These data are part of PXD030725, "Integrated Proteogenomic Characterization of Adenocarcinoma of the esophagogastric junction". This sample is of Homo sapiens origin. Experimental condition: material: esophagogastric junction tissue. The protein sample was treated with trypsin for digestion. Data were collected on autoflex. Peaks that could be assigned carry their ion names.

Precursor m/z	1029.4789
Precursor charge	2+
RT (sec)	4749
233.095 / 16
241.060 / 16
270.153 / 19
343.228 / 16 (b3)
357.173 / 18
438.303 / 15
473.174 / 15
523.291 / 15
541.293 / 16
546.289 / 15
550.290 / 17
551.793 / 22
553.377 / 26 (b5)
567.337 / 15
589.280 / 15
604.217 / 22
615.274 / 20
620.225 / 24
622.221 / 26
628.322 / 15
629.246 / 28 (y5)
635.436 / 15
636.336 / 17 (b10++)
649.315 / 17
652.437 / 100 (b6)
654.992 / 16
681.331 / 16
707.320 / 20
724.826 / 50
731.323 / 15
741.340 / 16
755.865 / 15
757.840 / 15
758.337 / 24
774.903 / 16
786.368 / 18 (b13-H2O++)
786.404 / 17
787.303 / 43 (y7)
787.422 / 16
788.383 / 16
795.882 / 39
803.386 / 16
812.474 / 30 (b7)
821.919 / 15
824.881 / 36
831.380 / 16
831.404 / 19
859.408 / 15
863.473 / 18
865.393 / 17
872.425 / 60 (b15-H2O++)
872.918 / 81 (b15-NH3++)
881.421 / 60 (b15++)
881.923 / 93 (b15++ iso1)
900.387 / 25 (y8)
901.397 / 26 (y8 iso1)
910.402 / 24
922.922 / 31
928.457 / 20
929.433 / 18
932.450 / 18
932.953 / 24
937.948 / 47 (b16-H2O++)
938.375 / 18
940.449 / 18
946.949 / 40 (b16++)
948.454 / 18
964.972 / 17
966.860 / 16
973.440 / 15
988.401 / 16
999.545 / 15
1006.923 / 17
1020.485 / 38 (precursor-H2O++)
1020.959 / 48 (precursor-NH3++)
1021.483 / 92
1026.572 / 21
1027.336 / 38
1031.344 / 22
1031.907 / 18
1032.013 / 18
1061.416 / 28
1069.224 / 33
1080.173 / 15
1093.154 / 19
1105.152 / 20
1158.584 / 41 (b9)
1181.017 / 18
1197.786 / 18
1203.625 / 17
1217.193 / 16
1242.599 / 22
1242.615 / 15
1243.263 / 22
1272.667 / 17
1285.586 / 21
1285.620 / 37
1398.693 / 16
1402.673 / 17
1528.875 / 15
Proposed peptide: LTKPIVC[+57.0215]WC[+57.0215]IGTC[+57.0215]ATMF - 99%
Modifications: carbamidomethylation on C7, carbamidomethylation on C9 and carbamidomethylation on C13 | Chemical formula: C91H144N22O24S4 | Monoisotopic mass: 2056.9607 Da | Intensity explained: 34% | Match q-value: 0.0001 | Protein: ATP-citrate synthase (ACLY, P53396) | Protein positions: 736-752 | Protein's organism: Homo sapiens | Peptide ends: one end was not made by the enzyme